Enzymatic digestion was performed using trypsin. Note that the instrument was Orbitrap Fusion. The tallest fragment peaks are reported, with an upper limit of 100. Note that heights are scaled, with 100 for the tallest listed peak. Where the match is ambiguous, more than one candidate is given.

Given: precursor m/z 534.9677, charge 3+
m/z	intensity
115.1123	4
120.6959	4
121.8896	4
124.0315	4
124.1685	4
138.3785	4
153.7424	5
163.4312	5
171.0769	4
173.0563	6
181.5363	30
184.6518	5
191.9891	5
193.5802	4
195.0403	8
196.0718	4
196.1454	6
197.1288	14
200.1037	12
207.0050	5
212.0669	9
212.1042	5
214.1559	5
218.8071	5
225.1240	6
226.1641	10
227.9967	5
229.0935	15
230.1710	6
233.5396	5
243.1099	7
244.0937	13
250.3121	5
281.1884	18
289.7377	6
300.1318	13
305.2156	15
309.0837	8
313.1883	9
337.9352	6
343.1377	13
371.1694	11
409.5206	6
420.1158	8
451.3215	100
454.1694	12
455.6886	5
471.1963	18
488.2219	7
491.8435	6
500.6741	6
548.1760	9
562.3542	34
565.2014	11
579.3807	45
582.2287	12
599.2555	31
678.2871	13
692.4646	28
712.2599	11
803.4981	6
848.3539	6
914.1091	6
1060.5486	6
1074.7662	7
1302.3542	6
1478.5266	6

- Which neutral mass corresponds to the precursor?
  Take the m/z, subtract 1.00728, multiply what remains by 3, and you get 1601.881 Da.

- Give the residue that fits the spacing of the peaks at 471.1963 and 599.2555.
  The match is glutamine (Q): gap 128.0592, residue mass 128.0586.

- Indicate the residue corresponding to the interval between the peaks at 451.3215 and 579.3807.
  The two peaks differ by 128.0592; this matches glutamine (Q), residue mass 128.0586.

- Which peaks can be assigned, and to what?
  [(451.32, "y1 +K(tmtpro)"), (226.16, "y1^2+"), (579.38, "y2 +Q"), (692.46, "y3 +L"), (229.09, "b2 +NN"), (343.14, "b3 +N"), (471.20, "b4 +Q"), (599.26, "b5 +Q"), (562.35, "y2-NH3"), (803.50, "y4-NH3"), (212.07, "b2-NH3"), (454.17, "b4-NH3"), (582.23, "b5-NH3"), (200.10, "internal-AQ"), (243.11, "internal-NQ"), (313.19, "internal-QLA"), (371.17, "internal-NQQ"), (305.22, "intact tag")]

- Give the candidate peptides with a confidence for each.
  NNNQQLAQLQK(tmtpro) (0.99)

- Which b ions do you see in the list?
  b2, b3, b4 and b5.

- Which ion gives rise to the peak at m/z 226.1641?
  m/z 226.1641 is identified as y1^2+, representing the last residue (K), charge 2+.